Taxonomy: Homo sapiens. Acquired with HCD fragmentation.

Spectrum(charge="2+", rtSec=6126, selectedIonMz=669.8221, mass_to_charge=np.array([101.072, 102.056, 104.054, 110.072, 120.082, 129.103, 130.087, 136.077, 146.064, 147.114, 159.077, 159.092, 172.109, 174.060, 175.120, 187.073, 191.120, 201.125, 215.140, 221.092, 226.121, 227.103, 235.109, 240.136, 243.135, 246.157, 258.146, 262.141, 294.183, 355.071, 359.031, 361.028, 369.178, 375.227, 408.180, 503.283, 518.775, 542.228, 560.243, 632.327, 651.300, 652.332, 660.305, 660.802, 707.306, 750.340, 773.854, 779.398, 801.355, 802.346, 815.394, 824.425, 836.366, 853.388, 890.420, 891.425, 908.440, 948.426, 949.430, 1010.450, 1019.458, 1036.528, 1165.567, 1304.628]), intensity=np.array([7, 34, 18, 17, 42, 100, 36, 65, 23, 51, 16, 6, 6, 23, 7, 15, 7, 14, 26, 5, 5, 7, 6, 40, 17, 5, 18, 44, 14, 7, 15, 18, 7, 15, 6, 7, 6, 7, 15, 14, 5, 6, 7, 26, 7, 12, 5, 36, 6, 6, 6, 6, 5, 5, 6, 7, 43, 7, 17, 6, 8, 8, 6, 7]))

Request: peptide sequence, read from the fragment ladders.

The uncharged mass of the precursor at m/z 669.8221 (2+) is 1337.630 Da.

y series, read from the C-terminus, beginning at water plus a proton (19.018):
y1 147.114: +128.096 = K
y2 262.141: +115.027 = D
y3 375.227: +113.086 = L/I
y4 503.283: +128.056 = Q
y5 632.327: +129.044 = E
y6 779.398: +147.071 = F
y7 908.440: +129.042 = E
y8 1036.528: +128.088 = K
y9 1165.567: +129.039 = E
Last y -> MH+ (whole peptide): 173.07 = M with the terminal +42.01

Stepping through the b ions from the N-terminus, beginning from a proton (1.007):
b1 174.060: +173.053 = M with the terminal +42.01
b ion 560.243: +386.183 = an unassigned stretch
b ion 707.306: +147.063 = F
b ion 836.366: +129.060 = E

The matching sequence is [Acetyl]-MEKEFEQIDK, which has a calculated mass of 1337.617 Da. Telling L from I takes more than these masses.

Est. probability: 99%
Labelled peaks: 101.072 (Imm-Q); 102.056 (Imm-E); 104.054 (Imm-M); 120.082 (Imm-F); 129.103 (y1-H2O+); 130.087 (y1-NH3+); 146.064 (a1+); 147.114 (y1+); 174.060 (b1+); 240.136 (EK-H2O internal); 258.146 (EK internal); 262.141 (y2+); 375.227 (y3+); 503.283 (y4+); 518.775 (y8++); 542.228 (b4-H2O+); 560.243 (b4+); 632.327 (y5+); 707.306 (b5+); 779.398 (y6+); 836.366 (b6+); 890.420 (y7-H2O+); 891.425 (y7-NH3+); 908.440 (y7+); 1036.528 (y8+); 1165.567 (y9+)